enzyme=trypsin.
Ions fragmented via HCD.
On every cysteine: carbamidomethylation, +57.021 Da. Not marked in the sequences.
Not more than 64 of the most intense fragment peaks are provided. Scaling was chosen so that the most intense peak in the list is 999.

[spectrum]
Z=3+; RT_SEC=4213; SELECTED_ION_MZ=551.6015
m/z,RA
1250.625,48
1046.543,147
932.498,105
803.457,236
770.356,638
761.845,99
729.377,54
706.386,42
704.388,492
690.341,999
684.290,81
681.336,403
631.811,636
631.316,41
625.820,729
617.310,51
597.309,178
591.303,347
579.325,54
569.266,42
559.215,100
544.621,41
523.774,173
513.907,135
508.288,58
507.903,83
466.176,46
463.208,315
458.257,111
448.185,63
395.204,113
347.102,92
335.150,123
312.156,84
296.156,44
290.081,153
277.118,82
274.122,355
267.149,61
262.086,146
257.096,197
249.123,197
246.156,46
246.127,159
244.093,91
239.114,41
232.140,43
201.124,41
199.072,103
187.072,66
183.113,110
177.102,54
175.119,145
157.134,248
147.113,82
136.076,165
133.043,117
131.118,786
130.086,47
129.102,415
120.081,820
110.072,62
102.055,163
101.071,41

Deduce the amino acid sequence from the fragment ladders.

Precursor: m/z 551.6015; charge: 3+; neutral mass: 1651.783 Da.

In the y series, reading runs from the C-terminus and begins at water plus a proton (19.018):
y1 175.119: +156.101 = R
y2 335.150: +160.031 = C(+57.02)
y3 463.208: +128.058 = Q
y4 591.303: +128.095 = K
y5 704.388: +113.085 = L/I
y6 803.457: +99.069 = V
y7 932.498: +129.041 = E
y8 1046.543: +114.045 = N
y10 1250.625: +204.082 = tentatively F + G, order unknown
From the end of the y ladder to the whole peptide (MH+): 402.16 = an unassigned stretch

The steps fix [gap 402.16][gap 204.082]NEVLKQCR, where a mass stands for residues that they leave open. L is written for L/I.

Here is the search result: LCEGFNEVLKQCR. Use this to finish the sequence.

The gap of 402.16 is LC(+57.02)E, calculated 402.157.
The gap of 204.082 is GF, calculated 204.090.
Whole peptide: calculated 1651.781 Da, measured 1651.783.

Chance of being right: 99%
Interpreted peaks: 175.119 is y1 | 335.150 is y2 | 463.208 is y3 | 591.303 is y4 | 296.156 is y4++ | 704.388 is y5 | 803.457 is y6 | 932.498 is y7 | 1046.543 is y8 | 523.774 is y8++ | 597.309 is y9++ | 1250.625 is y10 | 625.820 is y10++ | 690.341 is y11++ | 770.356 is y12++ | 513.907 is y12+++ | 274.122 is b2 | 617.310 is y10-NH3++ | 681.336 is y11-H2O++ | 761.845 is y12-NH3++ | 246.127 is a2 | 187.072 is int EG | 244.093 is int NE | 262.086 is int CE-CO | 290.081 is int CE | 347.102 is int CEG | 448.185 is int EGFN | 101.071 is imm(Q) | 102.055 is imm(E) | 120.081 is imm(F) | 133.043 is imm(C(cam))